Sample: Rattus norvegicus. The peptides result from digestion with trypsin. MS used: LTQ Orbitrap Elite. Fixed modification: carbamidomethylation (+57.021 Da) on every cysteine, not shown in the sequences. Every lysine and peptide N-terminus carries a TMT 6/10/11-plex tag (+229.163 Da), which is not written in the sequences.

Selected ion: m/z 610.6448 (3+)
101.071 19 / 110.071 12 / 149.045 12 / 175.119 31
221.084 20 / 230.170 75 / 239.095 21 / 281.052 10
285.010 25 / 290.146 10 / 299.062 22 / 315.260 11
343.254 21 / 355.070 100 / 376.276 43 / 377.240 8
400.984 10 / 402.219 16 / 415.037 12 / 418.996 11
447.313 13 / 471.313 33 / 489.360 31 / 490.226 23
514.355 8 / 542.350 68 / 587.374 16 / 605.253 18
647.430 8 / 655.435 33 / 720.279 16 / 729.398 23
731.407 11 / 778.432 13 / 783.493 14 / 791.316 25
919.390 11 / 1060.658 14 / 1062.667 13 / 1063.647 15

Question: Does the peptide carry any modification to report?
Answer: No reportable modification.

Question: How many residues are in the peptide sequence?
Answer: Residue count: 14.

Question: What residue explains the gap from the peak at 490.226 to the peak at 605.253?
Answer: The residue mass of aspartate (D) is 115.027, which matches the gap of 115.027.

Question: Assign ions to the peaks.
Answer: imm(Q) = 101.071, y1 = 175.119, intact tag = 230.170, y2 = 290.146, a1 = 315.260, b1 = 343.254, b2 = 471.313, y4 = 490.226, a3 = 514.355, b3 = 542.350, y5 = 605.253, b4 = 655.435, y6 = 720.279, b5 = 783.493, y7 = 791.316

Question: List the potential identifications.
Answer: IQALQQQADDAEDR
How sure: 0.99
Competing matches: n/a

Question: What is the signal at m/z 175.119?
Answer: The identity of the m/z 175.119 peak is y1: the last residue (R), charge 1+.